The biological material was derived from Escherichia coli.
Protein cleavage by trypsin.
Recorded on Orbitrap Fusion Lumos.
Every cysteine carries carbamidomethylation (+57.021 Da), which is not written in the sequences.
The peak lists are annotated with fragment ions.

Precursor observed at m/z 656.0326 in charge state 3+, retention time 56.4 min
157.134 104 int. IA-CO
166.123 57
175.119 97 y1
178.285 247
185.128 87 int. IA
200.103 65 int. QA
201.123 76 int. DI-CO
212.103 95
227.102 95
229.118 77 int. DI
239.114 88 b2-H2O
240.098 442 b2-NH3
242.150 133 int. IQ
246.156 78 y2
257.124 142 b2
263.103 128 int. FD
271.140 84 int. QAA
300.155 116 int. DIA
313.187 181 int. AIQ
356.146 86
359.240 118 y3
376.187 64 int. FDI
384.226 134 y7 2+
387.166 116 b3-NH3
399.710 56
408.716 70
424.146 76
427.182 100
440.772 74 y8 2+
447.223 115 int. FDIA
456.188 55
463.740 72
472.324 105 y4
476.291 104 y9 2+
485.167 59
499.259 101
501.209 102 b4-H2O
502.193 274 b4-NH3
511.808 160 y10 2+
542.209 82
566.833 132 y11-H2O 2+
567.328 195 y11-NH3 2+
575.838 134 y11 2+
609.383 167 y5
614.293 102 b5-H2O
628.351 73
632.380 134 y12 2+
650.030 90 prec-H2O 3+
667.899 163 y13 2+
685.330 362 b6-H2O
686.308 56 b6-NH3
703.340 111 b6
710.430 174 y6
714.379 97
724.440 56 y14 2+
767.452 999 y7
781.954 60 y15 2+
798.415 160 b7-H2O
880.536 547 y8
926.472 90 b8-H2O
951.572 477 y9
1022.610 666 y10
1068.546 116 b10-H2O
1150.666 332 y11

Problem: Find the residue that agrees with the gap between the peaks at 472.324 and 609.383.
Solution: Here the gap is 137.059, a match for histidine (H) with its residue mass of 137.059.

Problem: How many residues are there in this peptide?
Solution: Residue count: 18.

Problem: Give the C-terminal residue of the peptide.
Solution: Arginine, written R.

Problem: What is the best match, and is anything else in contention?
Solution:
1) QQFDIAIQAAIGTHIIAR (0.99)

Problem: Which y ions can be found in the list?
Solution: y1, y2, y3, y4, y5, y6, y7, y8, y9, y10, y11, y12, y13, y14 and y15.

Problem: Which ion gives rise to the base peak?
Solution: m/z 767.452 represents y7, namely the last 7 residues (GTHIIAR), charge 1+.

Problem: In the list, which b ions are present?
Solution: b2 and b6.